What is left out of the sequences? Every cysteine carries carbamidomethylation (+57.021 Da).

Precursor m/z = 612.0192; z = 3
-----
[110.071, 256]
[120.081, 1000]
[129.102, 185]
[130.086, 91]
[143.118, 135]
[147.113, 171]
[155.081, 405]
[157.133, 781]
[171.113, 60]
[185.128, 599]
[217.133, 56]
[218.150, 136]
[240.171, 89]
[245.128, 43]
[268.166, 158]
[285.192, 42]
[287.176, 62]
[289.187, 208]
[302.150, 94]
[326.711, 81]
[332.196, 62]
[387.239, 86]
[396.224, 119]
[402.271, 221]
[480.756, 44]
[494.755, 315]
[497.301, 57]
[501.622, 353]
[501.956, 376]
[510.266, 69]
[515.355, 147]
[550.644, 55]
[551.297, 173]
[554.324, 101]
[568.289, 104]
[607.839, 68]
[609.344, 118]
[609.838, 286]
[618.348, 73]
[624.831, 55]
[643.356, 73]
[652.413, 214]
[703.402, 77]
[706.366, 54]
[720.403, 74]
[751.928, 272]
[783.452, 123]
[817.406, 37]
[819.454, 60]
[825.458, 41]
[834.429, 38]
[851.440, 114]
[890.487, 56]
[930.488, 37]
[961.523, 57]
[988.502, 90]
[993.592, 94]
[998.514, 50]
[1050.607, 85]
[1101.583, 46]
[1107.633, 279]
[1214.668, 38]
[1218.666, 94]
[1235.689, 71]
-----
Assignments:
147.113  y1 +K
218.150  y2 +A
289.187  y3 +A
402.271  y4 +I
515.355  y5 +I
652.413  y6 +H
326.711  y6++
783.452  y7 +M
993.592  y9 +PL
497.301  y9++
1050.607  y10 +G
1107.633  y11 +G
554.324  y11++
1235.689  y12 +Q
618.348  y12++
703.402  y14++ +GI
751.928  y15++ +P
501.622  y15+++
825.458  y16++ +F
550.644  y16+++
185.128  b2 +AI
332.196  b3 +F
129.102  y1-H2O
130.086  y1-NH3
1218.666  y12-NH3
609.838  y12-NH3++
157.133  a2
143.118  int GI-CO
155.081  int PG
171.113  int GI
217.133  int FP-CO
245.128  int FP
268.166  int PGI
302.150  int FPG
396.224  int PGIQ
510.266  int PGIQGG
110.071  immonium H
120.081  immonium F
501.956  y15+++ 13C
Possible peptides:
- AIFPGIQGGPLMHIIAAK (secure)
Modified residues: none
Elemental formula: C86H140N22O20S
Monoisotopic mass: 1833.0335 Da
Cleavages seen: 14 of 17
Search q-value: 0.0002
Measured neutral mass: 1833.036 Da
Order not fixed by the main ion series: A1-I2, G5-I6, P10-L11

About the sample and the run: Peptides were produced with trypsin as the protease. MS instrument: Orbitrap Exploris 480 | fragmentation: HCD.